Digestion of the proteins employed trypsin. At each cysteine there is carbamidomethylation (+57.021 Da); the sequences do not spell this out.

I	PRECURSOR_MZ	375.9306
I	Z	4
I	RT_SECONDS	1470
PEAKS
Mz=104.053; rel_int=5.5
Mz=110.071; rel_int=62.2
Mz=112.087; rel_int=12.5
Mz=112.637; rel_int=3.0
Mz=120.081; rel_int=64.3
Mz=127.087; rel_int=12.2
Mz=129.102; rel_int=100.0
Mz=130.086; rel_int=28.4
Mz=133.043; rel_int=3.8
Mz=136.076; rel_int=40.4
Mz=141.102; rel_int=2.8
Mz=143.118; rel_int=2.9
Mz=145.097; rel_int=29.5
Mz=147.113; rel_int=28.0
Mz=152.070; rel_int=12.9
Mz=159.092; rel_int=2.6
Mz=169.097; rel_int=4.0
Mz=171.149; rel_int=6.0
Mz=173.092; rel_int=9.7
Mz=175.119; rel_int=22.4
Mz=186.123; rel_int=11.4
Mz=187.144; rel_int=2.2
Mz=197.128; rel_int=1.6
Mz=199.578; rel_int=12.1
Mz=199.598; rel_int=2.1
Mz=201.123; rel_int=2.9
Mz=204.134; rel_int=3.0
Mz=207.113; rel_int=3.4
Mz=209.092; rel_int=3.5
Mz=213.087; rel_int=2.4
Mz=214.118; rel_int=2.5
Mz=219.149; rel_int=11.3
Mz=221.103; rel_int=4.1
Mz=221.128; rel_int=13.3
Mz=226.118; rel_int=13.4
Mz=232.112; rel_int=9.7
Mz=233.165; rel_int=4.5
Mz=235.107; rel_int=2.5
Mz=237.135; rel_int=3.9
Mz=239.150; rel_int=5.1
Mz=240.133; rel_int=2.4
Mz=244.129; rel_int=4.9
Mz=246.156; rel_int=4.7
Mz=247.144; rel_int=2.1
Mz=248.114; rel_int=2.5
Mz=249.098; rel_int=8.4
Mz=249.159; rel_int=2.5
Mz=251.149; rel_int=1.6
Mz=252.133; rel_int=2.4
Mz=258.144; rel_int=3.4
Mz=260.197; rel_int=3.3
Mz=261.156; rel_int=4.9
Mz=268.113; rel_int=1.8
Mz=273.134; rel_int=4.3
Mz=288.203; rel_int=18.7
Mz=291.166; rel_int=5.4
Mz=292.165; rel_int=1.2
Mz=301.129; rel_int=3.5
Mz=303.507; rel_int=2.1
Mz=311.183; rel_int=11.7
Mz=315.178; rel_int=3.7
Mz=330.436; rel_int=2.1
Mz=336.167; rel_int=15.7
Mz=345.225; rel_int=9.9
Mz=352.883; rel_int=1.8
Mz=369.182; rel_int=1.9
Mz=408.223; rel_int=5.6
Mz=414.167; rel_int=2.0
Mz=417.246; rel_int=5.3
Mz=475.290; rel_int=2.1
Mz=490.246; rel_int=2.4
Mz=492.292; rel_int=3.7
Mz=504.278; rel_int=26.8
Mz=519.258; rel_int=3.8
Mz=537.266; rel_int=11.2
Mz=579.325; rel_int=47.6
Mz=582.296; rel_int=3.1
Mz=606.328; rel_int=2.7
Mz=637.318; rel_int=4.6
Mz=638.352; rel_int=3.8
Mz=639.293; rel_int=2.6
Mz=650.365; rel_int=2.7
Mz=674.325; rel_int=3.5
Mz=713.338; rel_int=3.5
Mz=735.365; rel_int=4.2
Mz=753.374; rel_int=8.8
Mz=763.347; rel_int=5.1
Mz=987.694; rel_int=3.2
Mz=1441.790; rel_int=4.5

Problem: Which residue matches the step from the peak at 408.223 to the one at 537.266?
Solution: Observed 129.043, residue mass 129.043, matched to glutamate (E).

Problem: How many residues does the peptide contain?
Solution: The peptide is 12 residues long.

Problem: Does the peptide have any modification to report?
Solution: No modifications to list.

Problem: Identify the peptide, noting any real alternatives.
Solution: NVRPDNMHEFNK, 0.99

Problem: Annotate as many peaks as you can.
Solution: [(147.113, "y1+"), (261.156, "y2+"), (408.223, "y3+"), (537.266, "y4+"), (674.325, "y5+"), (214.118, "b2+"), (582.296, "b5+"), (129.102, "y1-H2O+"), (130.086, "y1-NH3+"), (244.129, "y2-NH3+"), (519.258, "y4-H2O+"), (186.123, "a2+"), (104.053, "immonium M"), (110.071, "immonium H"), (112.087, "immonium R-NH3"), (120.081, "immonium F")]